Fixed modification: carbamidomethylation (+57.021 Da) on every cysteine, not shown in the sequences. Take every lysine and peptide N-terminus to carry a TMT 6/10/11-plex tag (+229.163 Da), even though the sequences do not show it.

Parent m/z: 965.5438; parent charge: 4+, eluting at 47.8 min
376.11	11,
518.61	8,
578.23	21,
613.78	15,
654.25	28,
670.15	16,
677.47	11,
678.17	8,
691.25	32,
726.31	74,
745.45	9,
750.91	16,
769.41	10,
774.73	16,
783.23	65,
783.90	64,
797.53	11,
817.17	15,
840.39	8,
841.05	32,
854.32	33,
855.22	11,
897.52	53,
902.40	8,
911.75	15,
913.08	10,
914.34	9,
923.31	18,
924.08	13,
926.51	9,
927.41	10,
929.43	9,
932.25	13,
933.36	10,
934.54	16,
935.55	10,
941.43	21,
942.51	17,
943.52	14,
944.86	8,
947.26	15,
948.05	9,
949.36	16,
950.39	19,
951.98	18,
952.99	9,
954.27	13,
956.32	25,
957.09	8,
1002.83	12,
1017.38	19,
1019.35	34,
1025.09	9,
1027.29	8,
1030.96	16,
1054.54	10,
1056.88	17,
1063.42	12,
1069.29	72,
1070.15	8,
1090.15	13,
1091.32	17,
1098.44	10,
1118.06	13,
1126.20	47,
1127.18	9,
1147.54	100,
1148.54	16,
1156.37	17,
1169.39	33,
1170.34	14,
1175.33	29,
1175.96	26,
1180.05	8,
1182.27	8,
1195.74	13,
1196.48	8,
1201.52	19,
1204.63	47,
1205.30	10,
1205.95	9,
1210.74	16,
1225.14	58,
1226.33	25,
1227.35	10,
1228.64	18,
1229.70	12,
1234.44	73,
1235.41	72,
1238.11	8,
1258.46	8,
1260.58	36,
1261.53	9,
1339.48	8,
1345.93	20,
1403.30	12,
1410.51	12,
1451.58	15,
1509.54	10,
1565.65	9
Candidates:
1. YNALYSLDGLAVVNVKDNPPMKDMFK [very strong, 99%]
Calculated monoisotopic mass: 3858.1235 Da
Precursor mass error: +5.8 ppm
Explained intensity: 47%
Bond coverage: 16 of 25
Organism: Homo sapiens
Explained peaks:
y1: 376.11
y3: 654.25
y4: 769.41
y8: 1451.58
y8(2+): 726.31
y9: 1565.65
y9(2+): 783.23
y13(2+): 1126.20
y15(2+): 1225.14
y16(2+): 1260.58
y18(2+): 1345.93
y18(3+): 897.52
y19(2+): 1403.30
b3: 578.23
b4: 691.25
b5: 854.32
b6: 941.43
b7: 1054.54
b8: 1169.39
b10: 1339.48
b11: 1410.51
b12: 1509.54
b16(2+): 1090.15
b17(2+): 1147.54
b18(2+): 1204.63
b6-18: 923.31
y16(3+) or y10(2+): 841.05
b23(3+) or y12(2+): 1069.29
b5 isotope: 855.22
b6 isotope: 942.51
b8 isotope: 1170.34

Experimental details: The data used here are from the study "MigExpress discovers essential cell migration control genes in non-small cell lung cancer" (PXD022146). Taxonomy: Homo sapiens. Conditions of this sample: material: cultured cells (cell lysate); medium: RPMI with 10% FBS. enzyme=trypsin. How were the spectra acquired? On Orbitrap Fusion Lumos, using CID. The fragment scans are low resolution (about ±0.5 m/z).